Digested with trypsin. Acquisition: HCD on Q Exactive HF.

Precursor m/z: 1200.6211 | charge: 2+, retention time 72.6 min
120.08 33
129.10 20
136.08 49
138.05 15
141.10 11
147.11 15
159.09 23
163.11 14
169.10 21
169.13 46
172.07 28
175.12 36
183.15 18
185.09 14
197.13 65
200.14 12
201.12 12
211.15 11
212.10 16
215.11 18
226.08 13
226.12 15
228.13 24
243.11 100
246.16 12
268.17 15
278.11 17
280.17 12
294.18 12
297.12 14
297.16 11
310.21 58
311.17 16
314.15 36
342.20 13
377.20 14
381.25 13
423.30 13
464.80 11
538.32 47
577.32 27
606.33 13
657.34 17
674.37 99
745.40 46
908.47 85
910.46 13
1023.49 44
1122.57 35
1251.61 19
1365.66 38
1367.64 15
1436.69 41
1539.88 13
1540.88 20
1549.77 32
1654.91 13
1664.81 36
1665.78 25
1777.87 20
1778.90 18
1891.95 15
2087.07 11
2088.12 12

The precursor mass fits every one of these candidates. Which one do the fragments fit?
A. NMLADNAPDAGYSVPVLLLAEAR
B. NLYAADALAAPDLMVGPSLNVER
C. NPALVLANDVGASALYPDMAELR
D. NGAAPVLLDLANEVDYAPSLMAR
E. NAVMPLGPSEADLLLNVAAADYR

D
Per candidate, the matched b and y ions number 2 for A, 2 for B, 3 for C, 19 for D and 1 for E.

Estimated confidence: 99%
Matched peaks:
175.12  y1+
246.16  y2+
377.20  y3+
577.32  y5+
674.37  y6+
745.40  y7+
908.47  y8+
1023.49  y9+
1122.57  y10+
1251.61  y11+
1365.66  y12+
1436.69  y13+
1549.77  y14+
1664.81  y15+
1777.87  y16+
2087.07  y19+
172.07  b2+
243.11  b3+
314.15  b4+
657.34  y6-NH3+
226.08  b3-NH3+
297.12  b4-NH3+
606.33  b7-NH3+
215.11  a3+
141.10  internal-AP-CO
169.10  internal-AP
169.13  internal-PV-CO
185.09  internal-PS
197.13  internal-PV
201.12  internal-SL
268.17  internal-APV
297.16  internal-GAAP
310.21  internal-PVL
342.20  internal-LLD
381.25  internal-APVL
423.30  internal-PVLL
538.32  internal-PVLLD
136.08  Imm-Y